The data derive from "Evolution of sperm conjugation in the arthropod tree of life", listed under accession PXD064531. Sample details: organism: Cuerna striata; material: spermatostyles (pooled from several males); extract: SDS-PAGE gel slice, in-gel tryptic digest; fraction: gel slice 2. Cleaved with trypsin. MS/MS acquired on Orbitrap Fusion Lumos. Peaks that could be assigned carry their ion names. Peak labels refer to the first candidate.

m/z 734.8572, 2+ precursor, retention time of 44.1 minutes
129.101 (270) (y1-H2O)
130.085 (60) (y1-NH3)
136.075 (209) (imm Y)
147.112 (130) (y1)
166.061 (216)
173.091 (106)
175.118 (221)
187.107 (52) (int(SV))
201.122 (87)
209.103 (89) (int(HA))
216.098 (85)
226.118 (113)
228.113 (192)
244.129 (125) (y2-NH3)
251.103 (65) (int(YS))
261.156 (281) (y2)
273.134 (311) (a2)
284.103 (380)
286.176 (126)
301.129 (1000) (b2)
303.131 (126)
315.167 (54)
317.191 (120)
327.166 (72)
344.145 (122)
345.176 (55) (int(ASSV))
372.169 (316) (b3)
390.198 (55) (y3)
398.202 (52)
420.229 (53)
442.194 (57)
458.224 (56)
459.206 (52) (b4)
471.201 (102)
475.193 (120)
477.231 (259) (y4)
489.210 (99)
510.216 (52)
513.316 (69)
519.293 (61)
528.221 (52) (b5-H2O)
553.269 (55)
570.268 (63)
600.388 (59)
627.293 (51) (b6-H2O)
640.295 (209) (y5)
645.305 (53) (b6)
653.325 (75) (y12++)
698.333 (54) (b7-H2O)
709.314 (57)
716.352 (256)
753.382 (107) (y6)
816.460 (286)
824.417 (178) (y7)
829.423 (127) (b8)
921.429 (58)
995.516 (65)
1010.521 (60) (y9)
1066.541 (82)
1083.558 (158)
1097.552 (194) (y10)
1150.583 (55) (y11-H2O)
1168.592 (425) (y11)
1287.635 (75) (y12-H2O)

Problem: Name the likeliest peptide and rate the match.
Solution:
1. YHASSVALYSENK, 99%

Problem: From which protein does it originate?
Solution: CHK kinase-like domain-containing protein (g.11591, A0A1B6FYP0, Cuerna arida), residues 156 to 168.

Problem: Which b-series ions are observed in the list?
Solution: b2, b3, b4, b6 and b8.

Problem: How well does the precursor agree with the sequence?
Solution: A theoretical m/z of 734.8570 puts the error at +0.3 ppm.

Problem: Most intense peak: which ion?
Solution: The m/z 301.129 peak is b2, meaning the first 2 residues (YH), charge 1+.